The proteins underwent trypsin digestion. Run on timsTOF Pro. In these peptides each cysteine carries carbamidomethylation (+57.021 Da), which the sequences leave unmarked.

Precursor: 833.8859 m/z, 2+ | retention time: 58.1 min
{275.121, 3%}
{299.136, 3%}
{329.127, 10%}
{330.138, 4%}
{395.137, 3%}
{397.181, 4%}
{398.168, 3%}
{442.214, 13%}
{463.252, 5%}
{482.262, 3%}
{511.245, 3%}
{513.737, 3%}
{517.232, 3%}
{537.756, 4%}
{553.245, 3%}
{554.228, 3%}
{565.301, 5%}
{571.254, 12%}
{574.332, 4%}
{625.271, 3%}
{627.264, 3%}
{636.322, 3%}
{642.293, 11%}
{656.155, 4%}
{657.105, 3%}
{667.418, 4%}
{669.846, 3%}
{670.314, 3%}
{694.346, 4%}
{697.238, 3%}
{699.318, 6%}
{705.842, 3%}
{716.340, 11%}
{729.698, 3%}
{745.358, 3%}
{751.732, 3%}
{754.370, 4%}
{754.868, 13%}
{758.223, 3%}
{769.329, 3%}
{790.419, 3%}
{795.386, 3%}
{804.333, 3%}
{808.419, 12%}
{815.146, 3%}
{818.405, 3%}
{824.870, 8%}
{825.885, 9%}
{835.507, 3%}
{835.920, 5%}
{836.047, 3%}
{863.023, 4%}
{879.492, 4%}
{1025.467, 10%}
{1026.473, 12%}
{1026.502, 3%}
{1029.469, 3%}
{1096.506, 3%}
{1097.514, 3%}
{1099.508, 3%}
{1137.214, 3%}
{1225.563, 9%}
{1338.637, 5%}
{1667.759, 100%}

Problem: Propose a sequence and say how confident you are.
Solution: CPALEAGCPFTNTTK
Certainty: 99%

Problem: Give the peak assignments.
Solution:
329.127	b3
442.214	b4
463.252	y4
482.262	internal PALEA
553.245	b5-H2O
571.254	b5
642.293	b6
694.346	y6-NH3
699.318	b7
745.358	y14-NH3++
790.419	y7-H2O
808.419	y7
824.870	p-H2O++
1025.467	y9
1026.473	y9 iso1
1096.506	y10
1097.514	y10 iso1
1225.563	y11
1338.637	y12

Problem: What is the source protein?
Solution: Reticulon-like protein 1 (rtn1, P53694), residues 102 to 116.